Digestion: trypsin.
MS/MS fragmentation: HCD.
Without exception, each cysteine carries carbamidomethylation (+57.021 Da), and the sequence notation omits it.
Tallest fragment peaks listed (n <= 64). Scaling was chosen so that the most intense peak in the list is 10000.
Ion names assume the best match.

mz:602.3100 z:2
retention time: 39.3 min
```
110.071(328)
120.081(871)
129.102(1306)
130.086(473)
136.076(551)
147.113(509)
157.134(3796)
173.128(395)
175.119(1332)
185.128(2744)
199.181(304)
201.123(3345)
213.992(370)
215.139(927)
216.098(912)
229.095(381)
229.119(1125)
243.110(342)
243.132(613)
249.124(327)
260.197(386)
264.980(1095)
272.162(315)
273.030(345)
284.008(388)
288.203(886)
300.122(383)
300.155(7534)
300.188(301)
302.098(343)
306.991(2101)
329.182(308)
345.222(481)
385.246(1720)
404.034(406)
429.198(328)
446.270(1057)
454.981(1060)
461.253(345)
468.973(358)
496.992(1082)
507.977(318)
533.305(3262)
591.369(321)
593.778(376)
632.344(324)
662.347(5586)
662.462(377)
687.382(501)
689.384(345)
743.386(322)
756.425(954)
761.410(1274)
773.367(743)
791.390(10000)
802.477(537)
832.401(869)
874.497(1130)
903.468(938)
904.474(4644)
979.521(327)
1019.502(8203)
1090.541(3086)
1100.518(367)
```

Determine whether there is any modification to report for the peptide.
Yes. Mods: deamidation on Q6.

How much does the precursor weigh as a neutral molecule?
The value is 1202.605 Da, the product of (m/z − 1.00728) and 2.

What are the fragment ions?
175.119 is y1 | 288.203 is y2 | 345.222 is y3 | 446.270 is y4 | 533.305 is y5 | 662.347 is y6 | 791.390 is y7 | 904.474 is y8 | 1019.502 is y9 | 1090.541 is y10 | 185.128 is b2 | 300.155 is b3 | 157.134 is a2 | 272.162 is a3 | 201.123 is int(DI-CO) | 215.139 is int(IE-CO) | 229.119 is int(DI) | 243.132 is int(IE) | 429.198 is int(ADIE)

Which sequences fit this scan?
{"LADIEQ[Deamidated]STGIR": "90%"}

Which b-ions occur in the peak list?
b2 and b3.

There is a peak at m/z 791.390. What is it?
You are looking at y7 at m/z 791.390, which corresponds to the last 7 residues (EQSTGIR), charge 1+.

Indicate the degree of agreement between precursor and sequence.
Expected m/z 602.3144; deviation -7.3 ppm.

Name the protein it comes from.
Methionine synthase (MTR, Q99707), residues 1192 to 1202.